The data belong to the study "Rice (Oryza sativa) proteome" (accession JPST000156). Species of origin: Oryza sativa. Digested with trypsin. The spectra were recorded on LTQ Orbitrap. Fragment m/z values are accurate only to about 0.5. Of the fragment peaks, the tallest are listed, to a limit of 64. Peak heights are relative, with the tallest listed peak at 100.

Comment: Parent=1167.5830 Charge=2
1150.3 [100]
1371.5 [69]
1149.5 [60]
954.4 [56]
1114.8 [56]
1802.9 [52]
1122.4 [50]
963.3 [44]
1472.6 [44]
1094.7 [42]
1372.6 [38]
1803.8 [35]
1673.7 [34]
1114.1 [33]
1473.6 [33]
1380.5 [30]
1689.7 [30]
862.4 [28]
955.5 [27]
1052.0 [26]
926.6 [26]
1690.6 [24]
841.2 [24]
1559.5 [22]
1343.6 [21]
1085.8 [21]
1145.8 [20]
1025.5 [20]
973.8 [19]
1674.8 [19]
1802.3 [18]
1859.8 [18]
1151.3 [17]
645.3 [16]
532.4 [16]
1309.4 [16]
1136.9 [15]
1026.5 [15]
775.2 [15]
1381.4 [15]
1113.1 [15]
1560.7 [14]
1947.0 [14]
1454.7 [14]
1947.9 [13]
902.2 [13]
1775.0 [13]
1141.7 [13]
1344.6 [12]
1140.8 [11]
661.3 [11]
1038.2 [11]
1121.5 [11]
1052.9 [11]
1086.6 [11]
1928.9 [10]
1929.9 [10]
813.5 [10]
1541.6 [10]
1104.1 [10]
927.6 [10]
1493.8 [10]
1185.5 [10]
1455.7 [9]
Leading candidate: AC[+57.0215]GVTRPVIAC[+57.0215]SVTSNEGSQLK
Match probability: 0.99
Not ruled out: none found
PTMs: carbamidomethylation on C2 and carbamidomethylation on C11
Elemental formula: C95H164N30O34S2
Mass error: +2.0 ppm
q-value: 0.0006
Observed mass: 2333.151 Da
Residues the ladder does not order: A1-C2, G3-V4, T5-R6, P7-V8, S12-V13, S19-L21
Assignments: 532.4: y5; 645.3: b6; 661.3: y6; 775.2: y7; 841.2: b8; 862.4: y8; 954.4: b9; 955.5: b9 isotope; 963.3: y9; 973.8: y18++ or b19++; 1025.5: b10; 1026.5: b10 isotope; 1052.0: y20++; 1094.7: b21++; 1149.5: y11; 1185.5: b11; 1309.4: y12; 1371.5: b13; 1372.6: b13 isotope; 1380.5: y13; 1381.4: y13 isotope; 1454.7: b14-H2O; 1455.7: b14-H2O isotope; 1472.6: b14; 1473.6: b14 isotope; 1493.8: y14; 1541.6: b15-H2O; 1559.5: b15; 1673.7: b16; 1674.8: b16 isotope; 1689.7: y16; 1690.6: y16 isotope; 1802.9: b17; 1803.8: b17 isotope; 1859.8: b18; 1928.9: y18-H2O or b19-H2O; 1947.0: y18; 1947.9: y18 isotope